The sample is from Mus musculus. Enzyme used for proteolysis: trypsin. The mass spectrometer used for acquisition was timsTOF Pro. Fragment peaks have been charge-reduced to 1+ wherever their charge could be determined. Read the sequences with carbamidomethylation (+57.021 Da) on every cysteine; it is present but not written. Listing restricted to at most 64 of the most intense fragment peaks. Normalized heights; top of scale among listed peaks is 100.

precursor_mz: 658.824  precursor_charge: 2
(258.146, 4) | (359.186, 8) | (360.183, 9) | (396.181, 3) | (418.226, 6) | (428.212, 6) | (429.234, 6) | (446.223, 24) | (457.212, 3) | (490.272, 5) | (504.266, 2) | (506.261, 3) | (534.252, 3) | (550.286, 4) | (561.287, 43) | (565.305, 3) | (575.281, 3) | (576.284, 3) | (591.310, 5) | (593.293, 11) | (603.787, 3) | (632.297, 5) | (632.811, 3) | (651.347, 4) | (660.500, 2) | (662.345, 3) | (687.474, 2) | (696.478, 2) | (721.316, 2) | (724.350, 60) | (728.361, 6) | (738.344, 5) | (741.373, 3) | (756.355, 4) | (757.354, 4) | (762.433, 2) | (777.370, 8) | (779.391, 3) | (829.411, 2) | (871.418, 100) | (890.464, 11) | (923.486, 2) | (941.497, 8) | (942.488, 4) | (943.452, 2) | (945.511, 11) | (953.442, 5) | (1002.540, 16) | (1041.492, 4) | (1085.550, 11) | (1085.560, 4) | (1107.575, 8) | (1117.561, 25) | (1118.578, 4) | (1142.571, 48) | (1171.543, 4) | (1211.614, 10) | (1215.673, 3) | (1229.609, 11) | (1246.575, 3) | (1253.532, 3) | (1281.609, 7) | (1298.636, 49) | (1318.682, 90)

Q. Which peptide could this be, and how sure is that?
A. SSGK[hydroxyisobutyryl]FYGDLEK
Conf.: strong, 90%

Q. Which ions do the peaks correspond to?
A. 258.146 y2-18, 418.226 a4, 428.212 b4-18, 446.223 b4, 504.266 y4, 506.261 int(SGK[hydroxyisobutyryl]F), 561.287 y5, 575.281 b5-18, 593.293 b5, 724.350 y6, 728.361 a6, 738.344 b6-18, 756.355 b6, 871.418 y7, 1041.492 b9, 1085.550 y8, 1142.571 y9, 1229.609 y10

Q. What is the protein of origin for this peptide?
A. Calreticulin (Calr, P14211), residues 52 to 62.

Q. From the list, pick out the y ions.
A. y4, y5, y6, y7, y8, y9 and y10.

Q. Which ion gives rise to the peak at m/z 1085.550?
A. mz=1085.550; ion=y8; description=the last 8 residues (KFYGDLEK), charge 1+